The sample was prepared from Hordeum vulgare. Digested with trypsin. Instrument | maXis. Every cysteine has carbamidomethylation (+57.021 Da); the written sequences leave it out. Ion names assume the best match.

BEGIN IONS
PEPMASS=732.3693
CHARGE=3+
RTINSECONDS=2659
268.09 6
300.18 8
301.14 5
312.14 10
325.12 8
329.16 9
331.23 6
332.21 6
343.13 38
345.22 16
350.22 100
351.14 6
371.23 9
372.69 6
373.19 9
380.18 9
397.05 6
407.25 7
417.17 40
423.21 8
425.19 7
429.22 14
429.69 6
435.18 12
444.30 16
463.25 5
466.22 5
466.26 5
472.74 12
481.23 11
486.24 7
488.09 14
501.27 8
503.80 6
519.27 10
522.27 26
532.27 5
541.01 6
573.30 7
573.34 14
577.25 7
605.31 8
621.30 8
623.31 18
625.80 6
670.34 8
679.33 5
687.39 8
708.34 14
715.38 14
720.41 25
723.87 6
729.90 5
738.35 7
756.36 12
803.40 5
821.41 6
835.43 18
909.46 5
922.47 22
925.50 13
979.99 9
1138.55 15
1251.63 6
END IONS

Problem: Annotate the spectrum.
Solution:
- 350.22: b(3)
- 522.27: b(5)
- 720.41: y(6)
- 922.47: y(8)
- 623.31: b(6)
- 835.43: y(7)
- 345.22: y(3)
- 444.30: y(4)
- 1138.55: y(10)
- 429.22: b(8)^2
- 573.34: y(5)
- 472.74: b(9)^2
- 979.99: y(18)^2
- 605.31: b(6)-18
- 738.35: b(14)^2
- 407.25: b(4)
- 332.21: b(3)-18
- 1251.63: y(11)

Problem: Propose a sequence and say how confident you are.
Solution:
  VHLGDTPHSLSESDFEVLGR (confidence 99%)